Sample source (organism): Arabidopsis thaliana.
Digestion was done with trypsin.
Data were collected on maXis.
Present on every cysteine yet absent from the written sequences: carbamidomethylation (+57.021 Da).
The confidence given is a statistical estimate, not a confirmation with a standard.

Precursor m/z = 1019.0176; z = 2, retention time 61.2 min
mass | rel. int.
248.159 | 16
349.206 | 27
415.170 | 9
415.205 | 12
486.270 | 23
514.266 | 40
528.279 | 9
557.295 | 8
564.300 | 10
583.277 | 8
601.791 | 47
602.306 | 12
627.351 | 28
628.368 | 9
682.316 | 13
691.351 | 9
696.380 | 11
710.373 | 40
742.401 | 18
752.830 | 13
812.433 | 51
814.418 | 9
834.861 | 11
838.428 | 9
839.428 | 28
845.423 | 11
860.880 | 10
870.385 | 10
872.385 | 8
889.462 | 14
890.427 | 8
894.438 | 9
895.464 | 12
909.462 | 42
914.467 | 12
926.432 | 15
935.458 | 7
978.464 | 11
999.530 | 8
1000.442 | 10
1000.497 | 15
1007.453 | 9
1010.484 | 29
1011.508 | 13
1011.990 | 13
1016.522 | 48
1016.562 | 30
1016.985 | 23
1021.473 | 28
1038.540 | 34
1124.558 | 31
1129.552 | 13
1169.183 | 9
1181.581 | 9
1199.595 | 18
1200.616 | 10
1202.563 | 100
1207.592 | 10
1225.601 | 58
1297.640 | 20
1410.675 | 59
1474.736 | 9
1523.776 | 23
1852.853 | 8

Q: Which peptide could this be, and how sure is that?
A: IVDWINATSGAAGAFDVTTK
Match probability: 99%

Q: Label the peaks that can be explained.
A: 248.159 = y2; 349.206 = y3; 486.270 = a4; 514.266 = b4; 627.351 = b5; 710.373 = y6; 812.433 = b7; 838.428 = y8; 895.464 = b8-H2O; 909.462 = y9; 1000.497 = b9; 1124.558 = y12; 1181.581 = b12-H2O; 1199.595 = b12; 1207.592 = y13-H2O; 1225.601 = y13; 1410.675 = y15; 1474.736 = b15; 1523.776 = y16

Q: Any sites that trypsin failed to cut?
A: None.

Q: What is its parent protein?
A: Alpha-amylase 3, chloroplastic (AMY3, Q94A41), residues 714 to 733 (shared; other genes: 1).

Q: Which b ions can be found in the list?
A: b4, b5, b7, b9, b12 and b15.